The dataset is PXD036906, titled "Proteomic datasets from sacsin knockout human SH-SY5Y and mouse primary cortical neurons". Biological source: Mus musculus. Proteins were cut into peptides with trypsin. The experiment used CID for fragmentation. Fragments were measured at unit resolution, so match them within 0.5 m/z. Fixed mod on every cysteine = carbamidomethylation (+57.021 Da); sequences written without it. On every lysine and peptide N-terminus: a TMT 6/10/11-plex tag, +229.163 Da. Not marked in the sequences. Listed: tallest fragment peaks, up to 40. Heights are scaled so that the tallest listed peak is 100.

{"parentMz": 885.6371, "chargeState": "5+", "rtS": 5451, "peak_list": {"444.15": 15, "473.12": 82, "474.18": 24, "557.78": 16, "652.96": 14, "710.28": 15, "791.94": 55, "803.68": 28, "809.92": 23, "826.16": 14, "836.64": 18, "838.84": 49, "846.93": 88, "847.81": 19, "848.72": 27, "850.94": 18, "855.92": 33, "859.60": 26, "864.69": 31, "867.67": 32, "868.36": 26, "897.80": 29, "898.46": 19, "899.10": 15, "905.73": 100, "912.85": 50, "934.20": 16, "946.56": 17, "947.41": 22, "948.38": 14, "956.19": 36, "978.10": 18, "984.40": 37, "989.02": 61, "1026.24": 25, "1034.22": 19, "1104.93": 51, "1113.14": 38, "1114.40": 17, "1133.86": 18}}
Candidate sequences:
1. INCFDFSPNGETVISSSDDDSIVLYDCQEGKPK, good
Calculated monoisotopic mass: 4423.1444 Da | Mass error: +1.1 ppm | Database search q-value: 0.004 | From protein: WD repeat-containing protein 82 (Wdr82, Q8BFQ4) | Species: Mus musculus
Assignments: [(473.12, "y2"), (444.15, "y4²⁺"), (652.96, "y7²⁺"), (710.28, "y8²⁺"), (791.94, "y9²⁺"), (897.80, "y11²⁺"), (809.92, "y17³⁺"), (838.84, "y18³⁺"), (867.67, "y19³⁺"), (1026.24, "b6"), (1113.14, "b7 or y15²⁺"), (474.18, "y2 M+1")]